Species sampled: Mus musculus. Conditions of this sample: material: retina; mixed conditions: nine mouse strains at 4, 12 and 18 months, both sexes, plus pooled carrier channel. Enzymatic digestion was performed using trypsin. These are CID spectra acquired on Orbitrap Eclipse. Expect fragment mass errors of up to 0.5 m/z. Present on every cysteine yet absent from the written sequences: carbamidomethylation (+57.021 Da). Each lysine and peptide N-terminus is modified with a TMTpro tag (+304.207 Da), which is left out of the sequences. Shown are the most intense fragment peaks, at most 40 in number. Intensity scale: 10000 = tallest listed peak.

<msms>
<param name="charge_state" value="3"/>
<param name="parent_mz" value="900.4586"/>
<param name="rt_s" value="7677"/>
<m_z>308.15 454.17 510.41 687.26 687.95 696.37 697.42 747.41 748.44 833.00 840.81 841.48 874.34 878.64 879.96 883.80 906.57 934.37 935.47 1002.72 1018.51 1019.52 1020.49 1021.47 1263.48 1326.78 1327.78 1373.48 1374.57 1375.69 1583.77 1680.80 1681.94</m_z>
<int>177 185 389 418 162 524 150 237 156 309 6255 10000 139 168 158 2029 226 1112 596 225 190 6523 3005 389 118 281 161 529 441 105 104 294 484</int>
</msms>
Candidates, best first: {"DFEPLLPPLPDNIPDSEEAMR": "probable, 90%"}
Modified residues: only the fixed ones
Chemical formula: C114[13C]7H188N26[15N]2O39S
Precursor error: +2.0 ppm
Explained intensity: 64%
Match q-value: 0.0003
Protein: MAGUK p55 subfamily member 4 (Mpp4, Q6P7F1)
Taxon: Mus musculus
Order not fixed by the main ion series: D1-E3, P4-L5, P8-L9, P10-I13, P14-R21
Peak labels: 934.37: y8 | 1373.48: y12 | 687.26: y12(2+) | 1583.77: y14 | 1680.80: y15 | 840.81: y15(2+) | 1002.72: y18(2+) | 696.37: b3 | 906.57: b5 | 1019.52: b6 | 510.41: b6(2+) | 1326.78: b9 | 883.80: b13(2+) | 697.42: b3 isotope | 935.47: y8 isotope | 1020.49: b6 isotope | 1327.78: b9 isotope | 1374.57: y12 isotope